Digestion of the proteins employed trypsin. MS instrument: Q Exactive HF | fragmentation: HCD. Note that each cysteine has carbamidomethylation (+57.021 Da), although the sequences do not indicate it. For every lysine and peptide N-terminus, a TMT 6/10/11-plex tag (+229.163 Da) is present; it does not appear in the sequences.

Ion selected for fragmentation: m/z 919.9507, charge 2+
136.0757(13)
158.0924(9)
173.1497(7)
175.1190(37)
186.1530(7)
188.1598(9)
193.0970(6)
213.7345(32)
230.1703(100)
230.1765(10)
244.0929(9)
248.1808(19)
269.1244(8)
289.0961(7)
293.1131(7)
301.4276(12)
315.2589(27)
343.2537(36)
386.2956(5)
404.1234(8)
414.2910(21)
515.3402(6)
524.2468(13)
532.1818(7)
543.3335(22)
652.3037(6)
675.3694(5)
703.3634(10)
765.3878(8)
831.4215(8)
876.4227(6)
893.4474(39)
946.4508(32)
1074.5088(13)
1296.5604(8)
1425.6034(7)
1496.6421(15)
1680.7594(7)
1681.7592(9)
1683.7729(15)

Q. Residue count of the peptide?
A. 13 amino acid residues.

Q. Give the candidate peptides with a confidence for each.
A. LAECQDQLQGYER
Reliability: 0.99
Other candidates: none

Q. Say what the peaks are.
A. 136.0757 immonium Y, 158.0924 y1-NH3, 175.1190 y1, 230.1703 cleaved tag, 244.0929 internal-QD, 289.0961 internal-CQ, 293.1131 internal-YE, 315.2589 a1, 343.2537 b1, 386.2956 a2, 404.1234 internal-CQD, 414.2910 b2, 515.3402 a3, 524.2468 y4, 532.1818 internal-CQDQ, 543.3335 b3, 652.3037 y5, 675.3694 a4, 703.3634 b4, 765.3878 y6, 831.4215 b5, 876.4227 y7-NH3, 893.4474 y7, 946.4508 b6, 1074.5088 b7, 1296.5604 y10, 1425.6034 y11, 1496.6421 y12

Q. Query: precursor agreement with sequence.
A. The calculated m/z is 919.9489, so the error is +2.0 ppm.

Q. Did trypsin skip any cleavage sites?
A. It has none.

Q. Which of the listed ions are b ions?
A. b1, b2, b3, b4, b5, b6 and b7.